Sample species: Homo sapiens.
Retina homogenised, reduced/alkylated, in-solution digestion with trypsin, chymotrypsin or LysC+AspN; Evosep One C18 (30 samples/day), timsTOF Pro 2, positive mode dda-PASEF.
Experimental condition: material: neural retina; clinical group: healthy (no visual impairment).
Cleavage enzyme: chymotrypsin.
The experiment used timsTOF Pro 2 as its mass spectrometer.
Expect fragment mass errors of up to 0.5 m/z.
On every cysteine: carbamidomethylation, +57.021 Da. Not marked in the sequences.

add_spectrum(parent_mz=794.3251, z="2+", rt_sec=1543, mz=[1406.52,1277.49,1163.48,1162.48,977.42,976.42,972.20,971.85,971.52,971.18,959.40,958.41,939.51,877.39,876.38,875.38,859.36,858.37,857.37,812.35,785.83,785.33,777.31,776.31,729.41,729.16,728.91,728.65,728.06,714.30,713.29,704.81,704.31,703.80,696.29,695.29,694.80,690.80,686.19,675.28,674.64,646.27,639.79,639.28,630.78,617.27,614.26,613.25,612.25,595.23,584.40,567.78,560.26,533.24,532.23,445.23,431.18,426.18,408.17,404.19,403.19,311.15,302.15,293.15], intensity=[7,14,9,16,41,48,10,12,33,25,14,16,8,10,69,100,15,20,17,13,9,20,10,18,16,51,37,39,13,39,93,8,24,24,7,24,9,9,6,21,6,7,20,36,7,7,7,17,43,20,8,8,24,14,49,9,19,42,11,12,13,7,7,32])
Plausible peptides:
* DKNSDDTVTWDEY (prob. 0.99)
Modifications: none
Calculated monoisotopic mass: 1586.6373 Da
Precursor error: -1.0 ppm
Bond coverage: 9 of 12
Source protein: Reticulocalbin-2 (RCN2, Q14257)
Species: Homo sapiens
Neutral mass: 1586.636 Da
Residues the ladder does not order: D1-S4
Fragment annotation: {"y_2": 311.15, "y_3": 426.18, "y_4": 612.25, "y_5": 713.29, "y_6": 812.35, "b_4": 445.23, "b_5": 560.26, "b_6": 675.28, "b_7": 776.31, "b_8": 875.38, "b_9": 976.42, "b_10": 1162.48, "b_11": 1277.49, "b_11^2+": 639.28, "b_12": 1406.52, "b_12^2+": 703.80, "y_2-H2O": 293.15, "y_3-H2O": 408.17, "y_4-NH3": 595.23, "y_5-H2O": 695.29, "b_8-H2O": 857.37, "b_8-NH3": 858.37, "b_9-H2O": 958.41, "a_5": 532.23, "parent-H2O^2+": 785.33, "y_4 M+1": 613.25, "y_5 M+1": 714.30, "b_7 M+1": 777.31, "b_8 M+1": 876.38, "b_10 M+1": 1163.48}